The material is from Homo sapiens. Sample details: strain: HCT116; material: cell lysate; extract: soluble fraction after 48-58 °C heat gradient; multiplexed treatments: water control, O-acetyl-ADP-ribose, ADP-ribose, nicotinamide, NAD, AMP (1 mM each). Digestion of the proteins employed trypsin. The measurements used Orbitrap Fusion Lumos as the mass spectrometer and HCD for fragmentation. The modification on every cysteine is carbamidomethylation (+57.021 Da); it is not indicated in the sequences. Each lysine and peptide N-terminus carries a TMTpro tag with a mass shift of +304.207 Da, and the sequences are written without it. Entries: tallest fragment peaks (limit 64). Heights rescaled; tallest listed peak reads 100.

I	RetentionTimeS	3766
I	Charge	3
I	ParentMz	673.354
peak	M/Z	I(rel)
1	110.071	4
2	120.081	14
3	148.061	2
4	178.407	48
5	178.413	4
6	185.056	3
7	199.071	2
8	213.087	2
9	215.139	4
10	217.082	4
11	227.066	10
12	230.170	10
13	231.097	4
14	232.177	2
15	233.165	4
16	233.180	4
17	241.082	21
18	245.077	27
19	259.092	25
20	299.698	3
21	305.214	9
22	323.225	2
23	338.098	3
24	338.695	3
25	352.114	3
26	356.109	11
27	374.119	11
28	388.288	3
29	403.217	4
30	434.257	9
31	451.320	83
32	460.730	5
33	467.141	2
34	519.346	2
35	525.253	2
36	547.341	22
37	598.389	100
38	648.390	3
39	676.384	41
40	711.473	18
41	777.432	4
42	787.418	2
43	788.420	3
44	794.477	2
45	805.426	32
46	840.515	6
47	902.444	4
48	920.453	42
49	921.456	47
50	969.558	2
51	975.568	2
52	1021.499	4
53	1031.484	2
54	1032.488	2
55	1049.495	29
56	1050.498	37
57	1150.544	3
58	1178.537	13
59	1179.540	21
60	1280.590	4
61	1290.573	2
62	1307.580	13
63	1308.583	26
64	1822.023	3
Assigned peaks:
- 451.320: y1
- 598.389: y2
- 299.698: y2^2+
- 711.473: y3
- 840.515: y4
- 969.558: y5
- 434.257: b1
- 547.341: b2
- 676.384: b3
- 805.426: b4
- 920.453: b5
- 1049.495: b6
- 1178.537: b7
- 1307.580: b8
- 787.418: b4-H2O
- 902.444: b5-H2O
- 1031.484: b6-H2O
- 519.346: a2
- 648.390: a3
- 777.432: a4
- 1021.499: a6
- 1150.544: a7
- 217.082: int ED-CO
- 227.066: int ED-H2O
- 231.097: int EE-CO
- 241.082: int EE-H2O
- 245.077: int ED
- 259.092: int EE
- 356.109: int EED-H2O
- 374.119: int EED
- 120.081: imm(F)
- 305.214: whole tag
- 921.456: b5 M+1
- 1032.488: b6-H2O M+1
- 1050.498: b6 M+1
Likeliest peptide: T[Formyl]LEEDEEELFK
Reliability: highly likely, 90%
Competing matches: nothing close
PTMs: formylation on T1
Molecular formula: C77[13C]14H142N14[15N]4O32
Theoretical neutral mass: 2017.0389 Da
Matched intensity: 79%
Bond coverage: 10 of 10
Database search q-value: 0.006
From protein: Ran-specific GTPase-activating protein (RANBP1, P43487)
Position in protein: 40-50